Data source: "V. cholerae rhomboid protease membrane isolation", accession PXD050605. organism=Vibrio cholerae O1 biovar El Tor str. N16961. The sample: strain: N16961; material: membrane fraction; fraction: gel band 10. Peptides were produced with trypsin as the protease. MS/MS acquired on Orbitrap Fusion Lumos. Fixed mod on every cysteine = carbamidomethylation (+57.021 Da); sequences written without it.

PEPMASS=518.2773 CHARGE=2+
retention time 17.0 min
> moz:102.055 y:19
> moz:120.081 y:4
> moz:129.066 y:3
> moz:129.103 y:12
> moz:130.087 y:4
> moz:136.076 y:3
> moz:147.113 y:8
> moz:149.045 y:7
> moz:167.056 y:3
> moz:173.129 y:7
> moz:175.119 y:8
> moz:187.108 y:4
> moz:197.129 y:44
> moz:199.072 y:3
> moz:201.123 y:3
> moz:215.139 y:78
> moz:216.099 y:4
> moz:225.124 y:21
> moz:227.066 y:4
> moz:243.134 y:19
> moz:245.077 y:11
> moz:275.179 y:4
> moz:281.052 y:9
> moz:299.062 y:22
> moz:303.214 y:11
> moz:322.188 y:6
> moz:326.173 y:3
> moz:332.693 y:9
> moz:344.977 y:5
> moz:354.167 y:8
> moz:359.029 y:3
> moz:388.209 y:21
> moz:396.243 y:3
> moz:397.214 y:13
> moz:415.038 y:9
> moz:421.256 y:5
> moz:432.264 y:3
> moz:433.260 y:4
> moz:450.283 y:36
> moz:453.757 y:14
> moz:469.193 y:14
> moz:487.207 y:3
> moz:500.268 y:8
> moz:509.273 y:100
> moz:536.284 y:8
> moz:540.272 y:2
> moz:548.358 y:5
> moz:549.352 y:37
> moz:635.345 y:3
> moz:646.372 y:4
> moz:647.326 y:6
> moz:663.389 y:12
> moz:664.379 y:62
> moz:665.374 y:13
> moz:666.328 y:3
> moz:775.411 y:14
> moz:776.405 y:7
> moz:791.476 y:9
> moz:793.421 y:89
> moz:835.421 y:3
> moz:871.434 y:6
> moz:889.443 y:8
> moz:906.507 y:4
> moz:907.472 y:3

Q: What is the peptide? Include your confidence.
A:
#1 ELEDVFRK [firm, 99%]

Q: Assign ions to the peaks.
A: 147.113 (y1), 303.214 (y2), 450.283 (y3), 549.352 (y4), 275.179 (y4++), 664.379 (y5), 332.693 (y5++), 793.421 (y6), 397.214 (y6++), 906.507 (y7), 453.757 (y7++), 243.134 (b2), 487.207 (b4), 889.443 (b7), 129.103 (y1-H2O), 130.087 (y1-NH3), 433.260 (y3-NH3), 646.372 (y5-H2O), 775.411 (y6-H2O), 388.209 (y6-H2O++), 225.124 (b2-H2O), 354.167 (b3-H2O), 469.193 (b4-H2O), 871.434 (b7-H2O), 102.055 (a1), 215.139 (a2), 509.273 (parent-H2O++), 227.066 (int(ED-H2O)), 245.077 (int(ED)), 120.081 (imm. F)